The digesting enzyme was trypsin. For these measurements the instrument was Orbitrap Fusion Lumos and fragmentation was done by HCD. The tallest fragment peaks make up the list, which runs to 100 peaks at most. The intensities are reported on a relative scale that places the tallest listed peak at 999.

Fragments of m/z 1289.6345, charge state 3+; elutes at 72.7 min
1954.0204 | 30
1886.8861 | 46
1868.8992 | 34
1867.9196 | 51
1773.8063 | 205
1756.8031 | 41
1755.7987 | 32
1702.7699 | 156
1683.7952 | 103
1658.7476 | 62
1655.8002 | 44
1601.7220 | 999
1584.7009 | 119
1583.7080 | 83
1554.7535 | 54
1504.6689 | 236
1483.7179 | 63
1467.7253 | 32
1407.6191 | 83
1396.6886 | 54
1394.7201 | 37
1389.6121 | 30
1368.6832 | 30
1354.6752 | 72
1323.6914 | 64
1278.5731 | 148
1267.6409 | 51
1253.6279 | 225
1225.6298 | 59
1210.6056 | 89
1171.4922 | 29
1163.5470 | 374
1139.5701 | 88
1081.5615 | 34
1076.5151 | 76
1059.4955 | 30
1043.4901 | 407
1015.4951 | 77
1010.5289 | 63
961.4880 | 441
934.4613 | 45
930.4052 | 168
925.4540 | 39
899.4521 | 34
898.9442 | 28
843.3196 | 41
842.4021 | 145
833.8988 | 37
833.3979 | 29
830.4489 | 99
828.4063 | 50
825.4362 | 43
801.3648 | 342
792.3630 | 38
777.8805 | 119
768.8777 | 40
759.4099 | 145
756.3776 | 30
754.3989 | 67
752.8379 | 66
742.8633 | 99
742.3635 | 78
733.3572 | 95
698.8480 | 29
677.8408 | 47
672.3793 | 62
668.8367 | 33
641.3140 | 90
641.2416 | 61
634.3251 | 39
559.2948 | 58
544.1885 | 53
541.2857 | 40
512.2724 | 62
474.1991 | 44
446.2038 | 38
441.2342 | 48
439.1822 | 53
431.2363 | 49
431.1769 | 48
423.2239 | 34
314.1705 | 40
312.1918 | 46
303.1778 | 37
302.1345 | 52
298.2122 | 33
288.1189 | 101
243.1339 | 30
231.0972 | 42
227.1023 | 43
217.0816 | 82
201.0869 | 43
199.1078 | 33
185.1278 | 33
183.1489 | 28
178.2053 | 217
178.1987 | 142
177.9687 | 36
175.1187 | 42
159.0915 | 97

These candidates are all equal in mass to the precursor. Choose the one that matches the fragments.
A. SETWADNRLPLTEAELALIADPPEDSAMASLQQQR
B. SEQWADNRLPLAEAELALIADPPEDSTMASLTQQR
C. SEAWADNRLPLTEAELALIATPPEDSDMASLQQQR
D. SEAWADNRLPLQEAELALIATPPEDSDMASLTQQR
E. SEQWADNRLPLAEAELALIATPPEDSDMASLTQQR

SEAWADNRLPLTEAELALIATPPEDSDMASLQQQR (C). Match counts for b and y ions: 10 for A, 5 for B, 36 for C, 10 for D and 5 for E.

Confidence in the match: 0.99
Matched peaks: [(1601.7220, "y14"), (961.4880, "y8"), (1043.4901, "b9"), (1163.5470, "y10"), (801.3648, "y14^2"), (1504.6689, "y13"), (1253.6279, "b11"), (1773.8063, "y16"), (930.4052, "b8"), (1702.7699, "y15"), (1278.5731, "y11"), (759.4099, "y6"), (842.4021, "b15^2"), (1584.7009, "y14-17"), (777.8805, "b14^2"), (1683.7952, "b15"), (288.1189, "b3"), (830.4489, "y7"), (742.8633, "b13^2 iso1"), (159.0915, "imm(W)"), (733.3572, "b13-18^2"), (641.3140, "internal-PLTEAE"), (1407.6191, "y12"), (1583.7080, "y14-18"), (217.0816, "b2"), (742.3635, "b13^2"), (1015.4951, "a9"), (1076.5151, "y9"), (1354.6752, "b12"), (752.8379, "y13^2"), (1483.7179, "b13"), (512.2724, "internal-PLTEA"), (672.3793, "y5"), (641.2416, "internal-PPEDSD"), (1225.6298, "a11"), (559.2948, "y4"), (1554.7535, "b14"), (439.1822, "internal-PPED"), (544.1885, "internal-PEDSD"), (302.1345, "internal-TEA"), (1867.9196, "b17"), (431.2363, "y3"), (441.2342, "internal-PLTE"), (431.1769, "internal-TEAE"), (677.8408, "b12^2"), (1886.8861, "y17"), (312.1918, "internal-PLT"), (934.4613, "b17^2"), (1655.8002, "a15"), (474.1991, "b4"), (201.0869, "internal-EA"), (227.1023, "internal-PE"), (231.0972, "internal-TE"), (175.1187, "y1"), (1756.8031, "y16-18 iso1"), (314.1705, "internal-AEL"), (768.8777, "b14-18^2"), (541.2857, "y4-18"), (925.4540, "b17-18^2"), (792.3630, "y14-18^2"), (446.2038, "a4"), (303.1778, "y2"), (833.8988, "b15-18^2 iso1"), (899.4521, "b16^2 iso1"), (199.1078, "internal-TP"), (668.8367, "b12-18^2"), (185.1278, "internal-LA"), (298.2122, "internal-LAL"), (1755.7987, "y16-18"), (243.1339, "internal-EL"), (1389.6121, "y12-18"), (1059.4955, "y9-17"), (833.3979, "b15-18^2"), (898.9442, "b16^2")]